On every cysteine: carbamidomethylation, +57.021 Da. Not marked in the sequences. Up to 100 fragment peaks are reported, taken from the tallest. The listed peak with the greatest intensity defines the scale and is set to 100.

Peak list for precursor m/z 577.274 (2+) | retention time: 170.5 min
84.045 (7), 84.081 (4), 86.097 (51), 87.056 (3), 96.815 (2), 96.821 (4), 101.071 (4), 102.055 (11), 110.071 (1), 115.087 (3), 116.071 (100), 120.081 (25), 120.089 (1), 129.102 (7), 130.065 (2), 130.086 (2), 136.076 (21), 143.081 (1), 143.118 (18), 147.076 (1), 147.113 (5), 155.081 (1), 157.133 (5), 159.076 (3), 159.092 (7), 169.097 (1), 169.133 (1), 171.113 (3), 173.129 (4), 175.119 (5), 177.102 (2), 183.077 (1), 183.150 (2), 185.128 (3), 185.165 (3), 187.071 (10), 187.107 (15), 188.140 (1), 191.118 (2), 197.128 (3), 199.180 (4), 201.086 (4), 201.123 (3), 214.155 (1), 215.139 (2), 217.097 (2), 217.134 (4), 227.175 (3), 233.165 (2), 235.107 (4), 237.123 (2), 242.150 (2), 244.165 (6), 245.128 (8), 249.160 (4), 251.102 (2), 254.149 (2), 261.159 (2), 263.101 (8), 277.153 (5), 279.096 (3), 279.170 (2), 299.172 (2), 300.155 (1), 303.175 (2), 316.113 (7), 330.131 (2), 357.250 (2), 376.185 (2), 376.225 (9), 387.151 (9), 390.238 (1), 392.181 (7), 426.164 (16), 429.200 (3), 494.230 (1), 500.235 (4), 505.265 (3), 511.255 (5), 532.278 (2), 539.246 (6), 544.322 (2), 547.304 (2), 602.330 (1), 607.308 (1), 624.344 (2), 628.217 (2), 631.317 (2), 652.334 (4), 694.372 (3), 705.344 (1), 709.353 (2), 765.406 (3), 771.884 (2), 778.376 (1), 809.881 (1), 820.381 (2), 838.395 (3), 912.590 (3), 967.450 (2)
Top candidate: FDYLLGEEAP 99%
PTMs: none | Molecular formula: C54H76N10O18 | Monoisotopic mass: 1152.5339 Da
Annotation: 116.071 = y1 | 86.097 = immonium L/I | 120.081 = immonium F | 136.076 = immonium Y | 143.118 = internal-LG-CO | 426.164 = b3 | 187.107 = y2 | 102.055 = immonium E | 187.071 = internal-GE | 387.151 = internal-GEEA | 263.101 = b2 | 316.113 = internal-GEE | 392.181 = internal-DYL | 84.045 = immonium E-H2O | 539.246 = b4 | 511.255 = a4 | 277.153 = internal-YL | 235.107 = a2 | 249.160 = internal-YL-CO | 652.334 = b5 | 199.180 = internal-LL-CO | 201.086 = internal-EA | 838.395 = b7 | 171.113 = internal-LG | 429.200 = internal-LGEE | 505.265 = internal-DYLL | 227.175 = internal-LL | 159.076 = internal-GE-CO | 279.096 = internal-DY | 967.450 = b8 | 330.131 = internal-EEA | 709.353 = b6 | 820.381 = b7-H2O | 251.102 = internal-DY-CO | 183.077 = internal-EA-H2O | 300.155 = internal-LGE | 169.097 = y2-H2O | 390.238 = internal-YLL

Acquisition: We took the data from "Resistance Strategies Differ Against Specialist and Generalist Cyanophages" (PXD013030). Sample details: organism: Synechococcus; treatment: cyanophage infection. Proteins were digested with trypsin. Instrument and fragmentation method: Q Exactive, HCD.